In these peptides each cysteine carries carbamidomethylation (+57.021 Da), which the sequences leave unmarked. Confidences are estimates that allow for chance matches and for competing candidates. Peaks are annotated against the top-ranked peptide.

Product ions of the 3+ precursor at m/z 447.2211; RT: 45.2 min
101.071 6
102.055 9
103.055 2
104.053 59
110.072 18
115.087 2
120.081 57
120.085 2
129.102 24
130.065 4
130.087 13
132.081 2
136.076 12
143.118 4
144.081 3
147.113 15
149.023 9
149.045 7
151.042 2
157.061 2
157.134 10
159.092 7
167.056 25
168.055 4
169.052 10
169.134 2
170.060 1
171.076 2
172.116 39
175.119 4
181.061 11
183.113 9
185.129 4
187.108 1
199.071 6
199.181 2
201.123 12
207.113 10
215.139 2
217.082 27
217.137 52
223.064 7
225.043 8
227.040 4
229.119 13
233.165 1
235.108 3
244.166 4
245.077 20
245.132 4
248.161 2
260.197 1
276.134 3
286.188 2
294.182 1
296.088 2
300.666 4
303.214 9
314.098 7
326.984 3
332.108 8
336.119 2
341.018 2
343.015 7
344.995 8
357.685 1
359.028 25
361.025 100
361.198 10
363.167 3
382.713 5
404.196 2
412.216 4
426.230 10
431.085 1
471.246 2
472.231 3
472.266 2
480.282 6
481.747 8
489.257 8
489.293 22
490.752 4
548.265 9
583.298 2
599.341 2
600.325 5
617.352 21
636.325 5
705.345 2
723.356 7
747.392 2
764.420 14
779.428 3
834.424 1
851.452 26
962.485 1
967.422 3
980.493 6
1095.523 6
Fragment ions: 147.113: y1 | 303.214: y2 | 489.293: y3 | 617.352: y4 | 764.420: y5 | 382.713: y5 2+ | 851.452: y6 | 426.230: y6 2+ | 980.493: y7 | 490.752: y7 2+ | 1095.523: y8 | 548.265: y8 2+ | 245.132: b2 | 129.102: y1-H2O | 130.087: y1-NH3 | 286.188: y2-NH3 | 472.266: y3-NH3 | 599.341: y4-H2O | 600.325: y4-NH3 | 300.666: y4-NH3 2+ | 747.392: y5-NH3 | 834.424: y6-NH3 | 962.485: y7-H2O | 481.747: y7-H2O 2+ | 217.137: a2 | 314.098: int. DES-H2O | 332.108: int. DES | 363.167: int. SFQ | 471.246: int. QWR | 101.071: Q immonium | 102.055: E immonium | 104.053: M immonium | 120.081: F immonium | 159.092: W immonium
Sequence: MLDESFQWRK (0.99)
Molecular formula: C60H90N16O17S
Theoretical neutral mass: 1338.6391 Da
Mass error: +1.8 ppm
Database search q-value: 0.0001
Taxon: Mus musculus
Precursor neutral mass: 1338.641 Da

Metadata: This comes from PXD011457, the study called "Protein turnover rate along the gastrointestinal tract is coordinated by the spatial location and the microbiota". Species sampled: Mus musculus. Sample conditions: fraction: SAX fraction pH 3. The protease used was trypsin. The fragments were produced by HCD.